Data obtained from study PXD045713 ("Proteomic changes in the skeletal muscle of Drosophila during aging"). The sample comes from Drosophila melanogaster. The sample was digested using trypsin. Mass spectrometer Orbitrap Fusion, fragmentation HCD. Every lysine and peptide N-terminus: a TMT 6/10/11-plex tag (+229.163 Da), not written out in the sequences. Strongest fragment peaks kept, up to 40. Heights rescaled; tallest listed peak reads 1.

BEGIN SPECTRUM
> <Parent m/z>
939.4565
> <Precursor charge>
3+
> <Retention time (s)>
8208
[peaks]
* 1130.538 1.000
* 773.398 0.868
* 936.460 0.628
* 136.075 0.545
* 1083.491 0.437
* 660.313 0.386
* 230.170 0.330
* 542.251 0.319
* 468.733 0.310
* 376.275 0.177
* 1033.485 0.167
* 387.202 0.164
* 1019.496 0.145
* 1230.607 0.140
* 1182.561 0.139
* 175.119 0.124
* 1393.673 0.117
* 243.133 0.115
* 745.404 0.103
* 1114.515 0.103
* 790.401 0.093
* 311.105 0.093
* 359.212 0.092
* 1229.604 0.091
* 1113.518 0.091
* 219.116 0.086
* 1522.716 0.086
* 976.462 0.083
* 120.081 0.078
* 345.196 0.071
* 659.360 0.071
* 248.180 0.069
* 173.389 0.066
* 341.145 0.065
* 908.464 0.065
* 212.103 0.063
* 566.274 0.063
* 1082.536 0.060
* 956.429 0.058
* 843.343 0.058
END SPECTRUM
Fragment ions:
- 175.119: y1
- 659.360: y5
- 790.401: y6
- 976.462: y8
- 1033.485: y9
- 1130.538: y10
- 1229.604: y11
- 345.196: b1
- 660.313: b4
- 773.398: b5
- 936.460: b6
- 1083.491: b7
- 1182.561: b8
- 1113.518: y10-NH3
- 1019.496: b7-CH4SO
- 745.404: a5
- 908.464: a6
- 212.103: int(PGG)
- 243.133: int(LE)
- 311.105: int(YM(ox))
- 341.145: int(PGGE)
- 120.081: F immonium
- 136.075: Y immonium
- 230.170: cleaved tag
- 1114.515: y10-NH3 13C
Likeliest peptide: DNSNLYM(ox)VLEYVPGGEMFSHLR
Probability correct: 99%
Calculated monoisotopic mass: 2815.3512 Da; Mass error: -1.3 ppm; Explained intensity: 76%; Bonds covered: 13 of 21; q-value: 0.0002; Organism: Drosophila melanogaster